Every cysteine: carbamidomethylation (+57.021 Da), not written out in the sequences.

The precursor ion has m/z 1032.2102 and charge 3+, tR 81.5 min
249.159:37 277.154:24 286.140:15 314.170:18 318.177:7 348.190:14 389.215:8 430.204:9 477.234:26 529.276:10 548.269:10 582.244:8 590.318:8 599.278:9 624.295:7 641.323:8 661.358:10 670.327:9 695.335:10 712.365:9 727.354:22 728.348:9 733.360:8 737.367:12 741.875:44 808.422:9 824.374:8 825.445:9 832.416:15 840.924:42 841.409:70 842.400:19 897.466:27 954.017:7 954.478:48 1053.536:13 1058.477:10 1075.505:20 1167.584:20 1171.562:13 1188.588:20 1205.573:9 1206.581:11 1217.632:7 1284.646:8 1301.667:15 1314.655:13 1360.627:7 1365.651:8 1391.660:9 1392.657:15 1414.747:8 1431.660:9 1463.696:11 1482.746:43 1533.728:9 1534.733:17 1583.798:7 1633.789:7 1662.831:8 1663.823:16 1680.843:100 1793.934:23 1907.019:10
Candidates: {"YIAELAGNNEIILPTPAFNVINGGSHAGNK": 0.90}
Mods: none | Molecular formula: C138H216N38O43 | Precursor mass error: +6.6 ppm | Matched intensity: 70% | Bond coverage: 20 of 29 | Order not shown by the fragments: Y1-I2, G7-N8, N9-E10, P16-A17, I21-N22, G24-H26, G28-K30
Identified fragments:
- a2, 249.159
- b2, 277.154
- internal IAE, 314.170
- y3, 318.177
- b3, 348.190
- y4, 389.215
- b4, 477.234
- internal PAFNV, 529.276
- b5, 590.318
- b6, 661.358
- y7, 670.327
- y8, 727.354
- y15-NH3(2+), 733.360
- y15(2+), 741.875
- y9-NH3, 824.374
- b8, 832.416
- y17(2+), 840.924
- y18(2+), 897.466
- y19(2+), 954.017
- y10, 954.478
- y11, 1053.536
- b10-NH3, 1058.477
- b10, 1075.505
- y12, 1167.584
- b11-NH3, 1171.562
- b11, 1188.588
- y24(2+), 1217.632
- b12-NH3, 1284.646
- b12, 1301.667
- y13, 1314.655
- b13, 1414.747
- y15, 1482.746
- y16, 1583.798
- y17-H2O, 1662.831
- y17-NH3, 1663.823
- y17, 1680.843
- y18, 1793.934
- y19, 1907.019

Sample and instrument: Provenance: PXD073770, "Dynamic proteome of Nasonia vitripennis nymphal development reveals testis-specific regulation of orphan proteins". Species of origin: Nasonia vitripennis. Enzyme: trypsin. Instrument for these spectra: Q Exactive HF.